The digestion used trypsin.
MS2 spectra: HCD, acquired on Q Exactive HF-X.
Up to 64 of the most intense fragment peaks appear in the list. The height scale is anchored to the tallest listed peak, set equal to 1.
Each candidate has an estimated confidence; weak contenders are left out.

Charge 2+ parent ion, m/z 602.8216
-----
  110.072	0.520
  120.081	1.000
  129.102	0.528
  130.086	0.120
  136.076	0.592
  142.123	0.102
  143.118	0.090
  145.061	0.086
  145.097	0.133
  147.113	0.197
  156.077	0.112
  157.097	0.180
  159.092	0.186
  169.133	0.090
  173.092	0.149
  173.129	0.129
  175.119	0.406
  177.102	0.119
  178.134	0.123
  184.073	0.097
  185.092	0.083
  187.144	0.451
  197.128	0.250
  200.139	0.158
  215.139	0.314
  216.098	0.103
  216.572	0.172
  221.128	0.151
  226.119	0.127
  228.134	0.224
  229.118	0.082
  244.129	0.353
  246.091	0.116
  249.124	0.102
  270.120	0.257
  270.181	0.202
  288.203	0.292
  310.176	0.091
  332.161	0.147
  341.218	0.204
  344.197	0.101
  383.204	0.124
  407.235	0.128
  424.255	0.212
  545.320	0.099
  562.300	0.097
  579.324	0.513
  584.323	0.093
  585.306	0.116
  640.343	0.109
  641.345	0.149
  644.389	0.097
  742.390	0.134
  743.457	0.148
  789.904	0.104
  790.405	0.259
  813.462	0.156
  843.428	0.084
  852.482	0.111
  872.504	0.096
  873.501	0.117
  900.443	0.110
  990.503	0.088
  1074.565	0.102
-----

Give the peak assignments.
156.077 → y(1)
270.120 → y(2)
383.204 → y(3)
579.324 → y(5)
742.390 → y(6)
990.503 → y(8)
215.139 → b(2)
562.300 → y(5)-NH3
197.128 → b(2)-H2O
344.197 → b(3)-H2O
187.144 → a(2)
424.255 → int. PVIN
110.072 → imm(H)
120.081 → imm(F)
136.076 → imm(Y)

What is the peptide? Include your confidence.
ITFTYPVINH - 0.99